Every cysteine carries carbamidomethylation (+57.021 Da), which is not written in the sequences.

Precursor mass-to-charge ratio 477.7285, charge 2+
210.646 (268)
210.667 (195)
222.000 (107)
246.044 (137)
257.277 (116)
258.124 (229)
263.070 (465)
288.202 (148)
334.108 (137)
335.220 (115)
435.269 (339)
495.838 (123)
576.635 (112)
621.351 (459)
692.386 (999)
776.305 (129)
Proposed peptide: DM[+15.9949]AWFLR
Conf.: 0.99
Elemental formula: C44H63N11O11S
Precursor mass error: -0.5 ppm
Explained intensity: 68%
Cleavages seen: 4 of 6
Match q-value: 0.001
Protein match: Phycobiliprotein ApcE (apcE, O68973)
Location: 151-157
Order taken from the database: D1-M2, L6-R7
Labelled peaks: 288.202 is y2; 435.269 is y3; 621.351 is y4; 692.386 is y5; 263.070 is b2; 334.108 is b3; 258.124 is int(AW)

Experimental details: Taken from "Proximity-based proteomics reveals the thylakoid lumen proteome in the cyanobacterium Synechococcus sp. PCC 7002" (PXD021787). Species listed for the study: Synechococcus sp. and Picosynechococcus sp. PCC 7002. Recorded for this sample: strain: PCC 7002; material: cells; medium: A+ medium, 37 °C, continuous light; treatment: biotin-phenol 2.5 mM 30 min then H2O2 10 mM 1 min (APEX2 labelling); extract: streptavidin enrichment of biotinylated proteins, on-bead trypsin digest. The digest was prepared with trypsin. MS instrument: Q Exactive HF-X. The peak lists were processed by MaxQuant, which moves fragments of known charge to their 1+ m/z.